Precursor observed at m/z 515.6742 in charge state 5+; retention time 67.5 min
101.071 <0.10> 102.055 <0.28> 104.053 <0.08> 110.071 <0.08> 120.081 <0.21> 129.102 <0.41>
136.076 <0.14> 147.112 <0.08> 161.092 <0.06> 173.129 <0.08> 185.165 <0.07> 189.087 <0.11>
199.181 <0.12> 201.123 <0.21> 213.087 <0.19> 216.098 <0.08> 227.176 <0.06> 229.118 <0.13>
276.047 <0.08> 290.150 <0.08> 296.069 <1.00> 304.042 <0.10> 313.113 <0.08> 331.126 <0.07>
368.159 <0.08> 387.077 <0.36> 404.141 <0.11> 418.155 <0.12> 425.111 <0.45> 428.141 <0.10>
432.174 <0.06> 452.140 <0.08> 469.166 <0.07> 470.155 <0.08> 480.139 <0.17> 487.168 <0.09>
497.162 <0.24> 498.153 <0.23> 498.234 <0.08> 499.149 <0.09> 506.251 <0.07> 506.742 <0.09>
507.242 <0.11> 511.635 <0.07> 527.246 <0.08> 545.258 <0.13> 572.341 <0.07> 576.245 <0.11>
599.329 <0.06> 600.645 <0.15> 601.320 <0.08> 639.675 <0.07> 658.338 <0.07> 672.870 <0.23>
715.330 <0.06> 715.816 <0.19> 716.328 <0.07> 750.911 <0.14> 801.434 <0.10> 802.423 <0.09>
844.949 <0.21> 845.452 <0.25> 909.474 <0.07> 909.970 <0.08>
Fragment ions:
102.055 imm. E
110.071 imm. H
120.081 imm. F
129.102 y_1-H2O
147.112 y_1
161.092 a_2
189.087 b_2
432.174 b_5
527.246 b_6-H2O
545.258 b_6
599.329 y_11++
639.675 y_18+++
658.338 b_7
672.870 y_12++
750.911 y_14++
801.434 y_15++
844.949 y_16++
845.452 y_16++ 13C
909.474 y_17++
909.970 y_17++ 13C
Hits:
#1 STGADIIVESTGVFTDKDKAAAHLK (0.90)
Mods: none
Precursor error: +0.4 ppm
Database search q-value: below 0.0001
Order taken from the database: S1-T2, G3-D5, G12-V13, T15-L24

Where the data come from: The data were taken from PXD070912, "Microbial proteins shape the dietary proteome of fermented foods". Proteolysis: trypsin. Instrument = Orbitrap Exploris 480; fragmentation = HCD.